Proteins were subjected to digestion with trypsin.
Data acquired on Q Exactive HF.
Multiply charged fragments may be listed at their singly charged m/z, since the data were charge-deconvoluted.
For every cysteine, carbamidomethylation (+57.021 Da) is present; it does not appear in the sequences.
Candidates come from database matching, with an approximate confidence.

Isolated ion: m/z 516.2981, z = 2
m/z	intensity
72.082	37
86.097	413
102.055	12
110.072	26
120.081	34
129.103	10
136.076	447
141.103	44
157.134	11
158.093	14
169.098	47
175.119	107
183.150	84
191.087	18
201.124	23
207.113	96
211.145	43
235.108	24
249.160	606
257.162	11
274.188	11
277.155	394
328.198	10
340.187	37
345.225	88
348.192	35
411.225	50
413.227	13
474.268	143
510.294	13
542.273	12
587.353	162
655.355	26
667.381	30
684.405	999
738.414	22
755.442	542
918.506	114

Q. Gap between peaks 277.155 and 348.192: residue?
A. The two peaks differ by 71.037; this matches alanine (A), residue mass 71.037.

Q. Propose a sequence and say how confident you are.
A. {"LYAPLEAVR": "near certain, 99%"}

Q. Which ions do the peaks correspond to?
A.
mz,ion
175.119,y1
274.188,y2
345.225,y3
474.268,y4
587.353,y5
684.405,y6
755.442,y7
918.506,y8
277.155,b2
348.192,b3
158.093,y1-NH3
257.162,y2-NH3
328.198,y3-NH3
667.381,y6-NH3
738.414,y7-NH3
249.160,a2
141.103,internal-AP-CO
169.098,internal-AP
183.150,internal-PL-CO
207.113,internal-YA-CO
211.145,internal-PL
235.108,internal-YA
340.187,internal-PLE
411.225,internal-APLE
510.294,internal-PLEAV
72.082,imm(V)
86.097,imm(L/I)
102.055,imm(E)
136.076,imm(Y)

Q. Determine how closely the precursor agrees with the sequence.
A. m/z (calc) = 516.2978; error = +0.5 ppm.